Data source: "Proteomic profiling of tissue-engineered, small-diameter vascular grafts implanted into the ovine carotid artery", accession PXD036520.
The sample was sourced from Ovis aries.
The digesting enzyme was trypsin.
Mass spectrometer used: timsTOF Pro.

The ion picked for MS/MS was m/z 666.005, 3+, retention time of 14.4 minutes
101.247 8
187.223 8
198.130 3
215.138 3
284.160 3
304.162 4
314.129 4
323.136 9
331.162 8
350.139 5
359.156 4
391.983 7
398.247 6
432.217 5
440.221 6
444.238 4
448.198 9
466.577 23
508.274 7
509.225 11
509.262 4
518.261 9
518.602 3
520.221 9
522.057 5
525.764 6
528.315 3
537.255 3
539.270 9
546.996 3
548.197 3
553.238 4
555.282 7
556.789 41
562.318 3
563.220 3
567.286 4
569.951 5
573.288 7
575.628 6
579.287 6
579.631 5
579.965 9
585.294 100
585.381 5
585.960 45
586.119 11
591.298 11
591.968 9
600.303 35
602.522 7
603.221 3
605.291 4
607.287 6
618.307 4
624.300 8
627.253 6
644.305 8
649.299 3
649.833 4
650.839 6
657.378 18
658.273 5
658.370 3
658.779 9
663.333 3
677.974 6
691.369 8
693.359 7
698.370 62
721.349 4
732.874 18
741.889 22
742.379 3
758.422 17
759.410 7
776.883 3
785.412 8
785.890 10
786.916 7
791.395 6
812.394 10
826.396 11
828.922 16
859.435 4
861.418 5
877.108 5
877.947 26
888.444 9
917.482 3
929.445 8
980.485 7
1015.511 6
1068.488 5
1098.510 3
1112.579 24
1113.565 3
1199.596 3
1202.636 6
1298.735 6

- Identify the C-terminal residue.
  Arginine, symbol R.

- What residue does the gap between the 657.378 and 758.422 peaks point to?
  The spacing comes out at 101.044. That corresponds to threonine (T), residue mass 101.048.

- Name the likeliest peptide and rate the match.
  EIPSSSPVSPQETPKQER
Est. probability: 99%
Other candidates: -

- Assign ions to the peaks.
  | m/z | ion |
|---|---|
| 215.138 | a2 |
| 284.160 | int SPV |
| 304.162 | y2 |
| 359.156 | int QET |
| 432.217 | y3 |
| 444.238 | y7++ |
| 508.274 | y8++ |
| 555.282 | int PSSSPV |
| 556.789 | y9++ |
| 591.298 | y10-H2O++ |
| 600.303 | y10++ |
| 649.833 | y11++ |
| 657.378 | y5 |
| 698.370 | y12++ |
| 732.874 | y13-H2O++ |
| 741.889 | y13++ |
| 758.422 | y6 |
| 776.883 | y14-NH3++ |
| 785.412 | y14++ |
| 828.922 | y15++ |
| 1015.511 | y8 |
| 1112.579 | y9 |
| 1199.596 | y10 |